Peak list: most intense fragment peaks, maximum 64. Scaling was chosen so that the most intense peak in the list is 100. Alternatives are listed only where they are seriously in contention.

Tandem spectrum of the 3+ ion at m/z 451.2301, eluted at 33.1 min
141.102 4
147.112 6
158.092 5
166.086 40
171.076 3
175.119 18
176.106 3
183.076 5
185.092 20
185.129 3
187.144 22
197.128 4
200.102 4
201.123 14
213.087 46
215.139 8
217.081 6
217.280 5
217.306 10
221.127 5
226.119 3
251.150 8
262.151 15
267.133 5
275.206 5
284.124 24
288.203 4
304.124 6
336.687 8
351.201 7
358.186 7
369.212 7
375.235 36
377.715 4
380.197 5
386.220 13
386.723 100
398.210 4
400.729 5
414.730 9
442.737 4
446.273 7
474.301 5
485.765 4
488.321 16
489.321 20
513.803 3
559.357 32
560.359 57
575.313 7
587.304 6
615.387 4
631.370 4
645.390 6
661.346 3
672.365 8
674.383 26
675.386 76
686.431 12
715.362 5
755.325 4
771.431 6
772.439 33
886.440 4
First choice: AQHLHQLAADTF [90%]
Calculated mass: 1350.6680 Da | Precursor error: +0.3 ppm | Bond coverage: 7 of 11 | Observed mass: 1350.668 Da | Order not fixed by the main ion series: A1-Q2, H3-H5
Peak identities: 166.086 -> y1; 183.076 -> b2-17; 200.102 -> b2; 267.133 -> y2; 358.186 -> b6^2+; 414.730 -> b7^2+; 485.765 -> b9^2+; 587.304 -> b5; 715.362 -> b6

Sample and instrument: Taxonomy: Bos taurus. Digestion protease: trypsin. Instrument: Q Exactive HF (fragmentation by HCD).